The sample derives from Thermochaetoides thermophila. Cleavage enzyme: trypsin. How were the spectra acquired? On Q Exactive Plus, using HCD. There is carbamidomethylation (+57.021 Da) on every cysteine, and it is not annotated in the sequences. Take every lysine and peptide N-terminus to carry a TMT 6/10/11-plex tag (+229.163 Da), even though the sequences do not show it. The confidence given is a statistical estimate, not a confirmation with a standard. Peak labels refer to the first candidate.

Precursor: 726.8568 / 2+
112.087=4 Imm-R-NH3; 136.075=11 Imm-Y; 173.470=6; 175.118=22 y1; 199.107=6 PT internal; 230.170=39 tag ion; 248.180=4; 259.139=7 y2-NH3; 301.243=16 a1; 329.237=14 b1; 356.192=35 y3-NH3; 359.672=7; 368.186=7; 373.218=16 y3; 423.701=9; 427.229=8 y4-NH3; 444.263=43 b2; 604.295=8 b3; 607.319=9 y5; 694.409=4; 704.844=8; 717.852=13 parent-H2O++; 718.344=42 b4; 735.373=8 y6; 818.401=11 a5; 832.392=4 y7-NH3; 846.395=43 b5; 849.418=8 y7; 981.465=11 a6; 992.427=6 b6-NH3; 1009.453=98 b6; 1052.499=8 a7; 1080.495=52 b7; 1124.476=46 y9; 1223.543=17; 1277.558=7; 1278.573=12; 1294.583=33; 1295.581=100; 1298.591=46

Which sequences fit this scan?
#1 VDCNQYAPTR (0.99)

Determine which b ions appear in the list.
b1, b2, b3, b4, b5, b6 and b7.

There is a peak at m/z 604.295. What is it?
Peak m/z 604.295 -> b3: the first 3 residues (VDC), charge 1+.

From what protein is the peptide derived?
Aminotransferase-like protein (CTHT_0001820, G0RZ61, Chaetomium thermophilum), residues 61 to 70.

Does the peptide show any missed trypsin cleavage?
None.